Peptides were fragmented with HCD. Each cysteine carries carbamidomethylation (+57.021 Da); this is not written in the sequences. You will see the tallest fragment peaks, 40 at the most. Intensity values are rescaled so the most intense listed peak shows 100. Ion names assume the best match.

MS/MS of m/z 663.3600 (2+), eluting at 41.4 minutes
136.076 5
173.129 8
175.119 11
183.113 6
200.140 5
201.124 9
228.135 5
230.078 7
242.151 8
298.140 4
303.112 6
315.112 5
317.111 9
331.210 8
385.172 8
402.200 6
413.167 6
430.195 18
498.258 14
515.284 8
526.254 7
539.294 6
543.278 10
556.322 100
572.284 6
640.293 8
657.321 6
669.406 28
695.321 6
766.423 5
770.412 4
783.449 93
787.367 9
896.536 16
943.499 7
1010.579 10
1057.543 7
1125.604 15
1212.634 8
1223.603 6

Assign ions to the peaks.
m/z 175.119: y1
m/z 331.210: y3
m/z 556.322: y5
m/z 669.406: y6
m/z 783.449: y7
m/z 896.536: y8
m/z 1010.579: y9
m/z 1125.604: y10
m/z 1212.634: y11
m/z 201.124: b2
m/z 430.195: b4
m/z 543.278: b5
m/z 657.321: b6
m/z 770.412: b7
m/z 539.294: y5-NH3
m/z 766.423: y7-NH3
m/z 183.113: b2-H2O
m/z 298.140: b3-H2O
m/z 413.167: b4-NH3
m/z 526.254: b5-NH3
m/z 640.293: b6-NH3
m/z 173.129: a2
m/z 402.200: a4
m/z 515.284: a5
m/z 200.140: int. NI-CO
m/z 228.135: int. NI
m/z 230.078: int. DN
m/z 317.111: int. SDN

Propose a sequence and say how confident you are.
#1 LSDNINLPQGVR | strong

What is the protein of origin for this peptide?
Neuronal migration protein doublecortin (DCX, O43602), residues 91 to 102.